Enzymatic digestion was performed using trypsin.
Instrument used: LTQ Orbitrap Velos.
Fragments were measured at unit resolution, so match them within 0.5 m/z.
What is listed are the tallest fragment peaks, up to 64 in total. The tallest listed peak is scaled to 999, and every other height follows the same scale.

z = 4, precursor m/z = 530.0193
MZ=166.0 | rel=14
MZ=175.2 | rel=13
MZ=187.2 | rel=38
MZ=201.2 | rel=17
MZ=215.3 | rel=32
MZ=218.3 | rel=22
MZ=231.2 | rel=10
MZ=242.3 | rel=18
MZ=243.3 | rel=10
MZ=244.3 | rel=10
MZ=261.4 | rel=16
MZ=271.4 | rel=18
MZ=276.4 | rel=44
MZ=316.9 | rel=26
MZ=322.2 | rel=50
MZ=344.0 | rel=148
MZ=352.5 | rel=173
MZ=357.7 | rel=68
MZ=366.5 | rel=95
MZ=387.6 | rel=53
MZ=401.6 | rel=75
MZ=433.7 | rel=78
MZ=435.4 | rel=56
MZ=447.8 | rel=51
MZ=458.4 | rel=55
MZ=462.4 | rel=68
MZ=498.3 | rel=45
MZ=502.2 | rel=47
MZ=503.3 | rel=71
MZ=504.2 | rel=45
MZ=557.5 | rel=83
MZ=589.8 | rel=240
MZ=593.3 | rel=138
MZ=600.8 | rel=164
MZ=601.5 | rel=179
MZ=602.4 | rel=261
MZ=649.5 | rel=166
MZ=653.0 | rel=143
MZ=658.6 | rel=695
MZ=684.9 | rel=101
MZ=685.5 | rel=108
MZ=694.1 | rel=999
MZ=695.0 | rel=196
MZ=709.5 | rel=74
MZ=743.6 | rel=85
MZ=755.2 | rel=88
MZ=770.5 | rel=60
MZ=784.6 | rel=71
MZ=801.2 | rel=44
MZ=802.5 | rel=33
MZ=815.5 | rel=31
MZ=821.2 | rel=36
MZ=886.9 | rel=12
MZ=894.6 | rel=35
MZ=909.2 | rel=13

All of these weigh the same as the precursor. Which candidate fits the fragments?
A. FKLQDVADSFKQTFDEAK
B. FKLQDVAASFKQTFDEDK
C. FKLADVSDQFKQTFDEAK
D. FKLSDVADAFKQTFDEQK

Answer: A
b and y ions that find a matching peak: 16 for A, 10 for B, 7 for C and 3 for D.

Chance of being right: 0.99
Explained peaks: y2 218.3, b5++ 316.9, b6++ 366.5, y4 462.4, y9++ 557.5, y10++ 600.8, y11-H2O++ 649.5, y11++ 658.6, y12-H2O++ 684.9, y12++ 694.1, y13++ 743.6, b13++ 755.2, b7-H2O 784.6, y14++ 801.2, b7 802.5